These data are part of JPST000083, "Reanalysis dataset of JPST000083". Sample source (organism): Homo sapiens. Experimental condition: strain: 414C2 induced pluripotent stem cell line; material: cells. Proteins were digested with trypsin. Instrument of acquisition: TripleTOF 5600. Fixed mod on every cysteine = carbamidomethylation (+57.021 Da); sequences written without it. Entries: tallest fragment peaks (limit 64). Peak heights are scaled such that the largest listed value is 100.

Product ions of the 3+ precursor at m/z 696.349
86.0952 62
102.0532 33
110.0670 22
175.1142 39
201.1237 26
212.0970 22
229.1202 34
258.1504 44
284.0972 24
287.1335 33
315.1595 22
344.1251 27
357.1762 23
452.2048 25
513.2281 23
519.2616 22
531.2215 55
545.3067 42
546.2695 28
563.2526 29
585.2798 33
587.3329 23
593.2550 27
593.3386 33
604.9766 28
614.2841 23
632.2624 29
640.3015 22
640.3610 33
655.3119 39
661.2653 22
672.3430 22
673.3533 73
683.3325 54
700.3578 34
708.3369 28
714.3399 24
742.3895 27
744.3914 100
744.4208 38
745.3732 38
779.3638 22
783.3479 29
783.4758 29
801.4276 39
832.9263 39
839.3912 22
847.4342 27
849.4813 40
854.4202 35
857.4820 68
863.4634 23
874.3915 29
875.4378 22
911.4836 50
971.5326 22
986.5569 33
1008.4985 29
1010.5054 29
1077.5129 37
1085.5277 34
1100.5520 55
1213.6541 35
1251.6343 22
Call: LCQELTEIDQLAQQLER, probability 0.90
Chemical formula: C87H147N25O32S
Theoretical neutral mass: 2086.0365 Da
Cleavages seen: 7 of 16
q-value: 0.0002
From protein: Centrosomal protein of 135 kDa (CEP135, Q66GS9)
Protein's organism: Homo sapiens
Order taken from the database: L1-E4, L5-E7, D9-Q10, Q14-R17
Ion assignments: y6 744.3914, y5 673.3533, y7 857.4820, imm L/I 86.0952, b4 531.2215, y9 1100.5520, y4 545.3067, y10 1213.6541, imm E 102.0532, y2-NH3 287.1335, b7 874.3915, IDQ internal 357.1762